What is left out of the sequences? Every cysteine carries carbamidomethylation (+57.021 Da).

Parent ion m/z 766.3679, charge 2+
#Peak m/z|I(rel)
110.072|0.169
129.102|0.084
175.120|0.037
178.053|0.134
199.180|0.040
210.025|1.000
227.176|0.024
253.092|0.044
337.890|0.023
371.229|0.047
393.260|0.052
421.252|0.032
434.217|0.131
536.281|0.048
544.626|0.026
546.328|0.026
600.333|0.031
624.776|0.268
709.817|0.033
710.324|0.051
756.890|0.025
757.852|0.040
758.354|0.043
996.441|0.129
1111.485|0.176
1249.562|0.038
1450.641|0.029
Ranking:
* IGLHDGNYLDVCR | almost certain
Modified residues: only the fixed ones | Molecular formula: C65H102N20O21S | Monoisotopic mass: 1530.7249 Da | Precursor mass error: -2.4 ppm | Matched intensity: 43% | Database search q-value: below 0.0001 | Protein's organism: Caenorhabditis elegans
Fragment ions: y1 +R at 175.120; y3 +VC at 434.217; y8 at 996.441; y9 +D at 1111.485; y10++ +H at 624.776; y12++ +GL at 709.817; b4 at 421.252; b5 +D at 536.281; a4 at 393.260; p-NH3++ at 757.852; imm(H) at 110.072; y12++ iso1 at 710.324; p-NH3++ iso1 at 758.354

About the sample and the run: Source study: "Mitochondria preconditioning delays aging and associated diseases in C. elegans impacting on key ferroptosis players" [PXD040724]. Sampled organism(s): Caenorhabditis elegans. Sample details: material: whole worms; extract: tryptic digest of worm lysate. Protease for the digest: trypsin. Analysis was carried out on Q Exactive.